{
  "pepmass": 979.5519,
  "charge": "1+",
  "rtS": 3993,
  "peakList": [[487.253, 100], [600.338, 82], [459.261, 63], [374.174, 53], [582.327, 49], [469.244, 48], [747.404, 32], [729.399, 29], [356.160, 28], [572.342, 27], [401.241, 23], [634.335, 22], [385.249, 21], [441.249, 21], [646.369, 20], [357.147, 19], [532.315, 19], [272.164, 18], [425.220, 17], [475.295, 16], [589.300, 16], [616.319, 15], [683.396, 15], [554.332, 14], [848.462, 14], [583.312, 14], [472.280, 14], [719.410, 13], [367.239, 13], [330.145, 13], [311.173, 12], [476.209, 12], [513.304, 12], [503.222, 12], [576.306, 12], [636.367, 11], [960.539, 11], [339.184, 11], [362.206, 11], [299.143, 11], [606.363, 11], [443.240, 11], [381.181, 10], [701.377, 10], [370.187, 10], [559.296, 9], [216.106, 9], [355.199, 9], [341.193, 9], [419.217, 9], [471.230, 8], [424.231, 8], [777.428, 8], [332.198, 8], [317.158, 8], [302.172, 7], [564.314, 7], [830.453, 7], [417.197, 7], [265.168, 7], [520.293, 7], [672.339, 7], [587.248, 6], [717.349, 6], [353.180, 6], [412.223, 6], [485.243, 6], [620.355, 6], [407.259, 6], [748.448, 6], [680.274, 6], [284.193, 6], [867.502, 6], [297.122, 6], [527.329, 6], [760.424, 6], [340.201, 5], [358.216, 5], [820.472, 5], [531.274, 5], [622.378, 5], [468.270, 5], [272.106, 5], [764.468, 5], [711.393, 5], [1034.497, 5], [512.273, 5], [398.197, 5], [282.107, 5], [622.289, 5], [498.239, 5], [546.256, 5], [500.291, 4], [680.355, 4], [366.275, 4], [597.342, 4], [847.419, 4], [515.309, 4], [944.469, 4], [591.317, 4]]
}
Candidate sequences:
  SQTGIIFTL, secure
Modifications: none | Elemental formula: C45H74N10O14 | Monoisotopic mass: 978.5386 Da | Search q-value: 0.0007 | Precursor neutral mass: 978.545 Da
Fragment annotation: b_2 = 216.106; int. TGI = 272.164; b_3 = 317.158; b_4-H2O = 356.160; b_4-NH3 = 357.147; y_3-H2O = 362.206; b_4 = 374.174; int. TGII = 385.249; a_5 = 459.261; b_5-H2O = 469.244; y_4-H2O = 475.295; b_5 = 487.253; a_6 = 572.342; b_6-H2O = 582.327; b_6-NH3 = 583.312; b_6 = 600.338; y_5 = 606.363; a_7 = 719.410; b_7-H2O = 729.399; b_7 = 747.404; y_7 = 764.468; a_8 = 820.472; b_8-H2O = 830.453; b_8 = 848.462

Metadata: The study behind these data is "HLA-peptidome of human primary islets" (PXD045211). The sample comes from Homo sapiens. Experimental condition: material: pancreatic islets; clinical group: non-diabetic donor; treatment: none (untreated); extract: HLA class I-bound peptides (W6/32 immunoprecipitation). Digestion: none; peptides measured without protease treatment. The mass spectrometer was timsTOF SCP.